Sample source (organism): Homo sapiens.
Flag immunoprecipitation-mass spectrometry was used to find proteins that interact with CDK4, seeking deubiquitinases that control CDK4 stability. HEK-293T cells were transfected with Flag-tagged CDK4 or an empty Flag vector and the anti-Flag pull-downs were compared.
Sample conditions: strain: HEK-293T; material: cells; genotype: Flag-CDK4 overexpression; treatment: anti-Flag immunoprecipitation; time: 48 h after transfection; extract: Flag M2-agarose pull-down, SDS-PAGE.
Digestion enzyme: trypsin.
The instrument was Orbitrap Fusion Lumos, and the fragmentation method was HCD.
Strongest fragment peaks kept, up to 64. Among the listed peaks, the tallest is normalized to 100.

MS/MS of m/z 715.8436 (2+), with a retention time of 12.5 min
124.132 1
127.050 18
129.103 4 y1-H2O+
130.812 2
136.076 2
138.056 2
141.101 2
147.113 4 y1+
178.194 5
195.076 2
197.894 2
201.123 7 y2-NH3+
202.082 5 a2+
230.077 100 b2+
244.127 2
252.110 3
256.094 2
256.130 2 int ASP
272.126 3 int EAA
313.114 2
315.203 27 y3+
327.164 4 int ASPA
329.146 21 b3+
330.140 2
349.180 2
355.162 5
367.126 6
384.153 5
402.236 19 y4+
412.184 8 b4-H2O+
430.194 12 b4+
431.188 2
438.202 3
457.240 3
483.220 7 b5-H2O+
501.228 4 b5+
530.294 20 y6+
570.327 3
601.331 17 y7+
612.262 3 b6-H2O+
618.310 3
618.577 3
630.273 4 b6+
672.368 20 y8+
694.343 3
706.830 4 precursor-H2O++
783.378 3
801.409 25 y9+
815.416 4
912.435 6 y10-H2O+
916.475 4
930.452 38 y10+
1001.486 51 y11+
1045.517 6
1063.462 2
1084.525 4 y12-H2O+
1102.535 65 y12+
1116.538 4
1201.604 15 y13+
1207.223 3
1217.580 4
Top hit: (+57.02)-GDVTAEEAAGASPAK
Confidence: 60%
Also possible: GD(+57.02)VTAEEAAGASPAK (prob. 10%)
Positional isomers that this scan does not fully resolve.